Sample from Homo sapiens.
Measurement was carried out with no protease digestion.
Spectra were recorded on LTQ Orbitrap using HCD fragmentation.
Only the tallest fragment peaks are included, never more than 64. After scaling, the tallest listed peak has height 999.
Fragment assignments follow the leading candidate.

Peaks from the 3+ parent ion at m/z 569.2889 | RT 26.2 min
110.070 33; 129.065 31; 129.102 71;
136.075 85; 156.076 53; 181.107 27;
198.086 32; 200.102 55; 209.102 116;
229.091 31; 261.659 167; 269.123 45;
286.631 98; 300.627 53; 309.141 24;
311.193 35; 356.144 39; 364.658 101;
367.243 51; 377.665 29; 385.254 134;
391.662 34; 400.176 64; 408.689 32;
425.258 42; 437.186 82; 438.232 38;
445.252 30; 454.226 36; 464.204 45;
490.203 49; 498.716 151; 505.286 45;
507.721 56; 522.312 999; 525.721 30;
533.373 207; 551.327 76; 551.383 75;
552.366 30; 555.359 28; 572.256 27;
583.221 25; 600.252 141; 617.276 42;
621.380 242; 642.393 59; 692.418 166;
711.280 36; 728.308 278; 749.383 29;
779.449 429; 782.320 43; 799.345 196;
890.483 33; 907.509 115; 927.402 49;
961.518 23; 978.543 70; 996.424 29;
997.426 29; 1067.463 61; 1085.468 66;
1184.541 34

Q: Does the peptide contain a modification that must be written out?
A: The answer is no.

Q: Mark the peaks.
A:
156.076 y1
425.258 y3
522.312 y4
261.659 y4²⁺
621.380 y5
311.193 y5²⁺
692.418 y6
779.449 y7
907.509 y8
978.543 y9
749.383 y13²⁺
209.102 b2
437.186 b4
600.252 b5
300.627 b5²⁺
728.308 b6
364.658 b6²⁺
799.345 b7
400.176 b7²⁺
927.402 b8
464.204 b8²⁺
507.721 b9²⁺
1085.468 b10
1184.541 b11
505.286 y4-NH3
890.483 y8-NH3
445.252 y8-H2O²⁺
961.518 y9-NH3
583.221 b5-NH3
711.280 b6-NH3
356.144 b6-NH3²⁺
782.320 b7-NH3
391.662 b7-NH3²⁺
996.424 b9-H2O
498.716 b9-H2O²⁺
1067.463 b10-H2O
181.107 a2
572.256 a5
200.102 internal QA
229.091 internal NN
367.243 internal PLR
110.070 imm. H
136.075 imm. Y
997.426 b9-H2O isotope

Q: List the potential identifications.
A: AHNNYQAQSAVPLRH (confidence 99%)

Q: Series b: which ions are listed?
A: b2, b4, b5, b6, b7, b8, b9, b10 and b11.

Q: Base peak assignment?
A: The peak at m/z 522.312 is y4: the last 4 residues (PLRH), charge 1+.

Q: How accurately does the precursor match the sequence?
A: Referenced to the computed m/z of 569.2888, the error is +0.2 ppm.

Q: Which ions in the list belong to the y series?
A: y1, y3, y4, y5, y6, y7, y8, y9 and y13.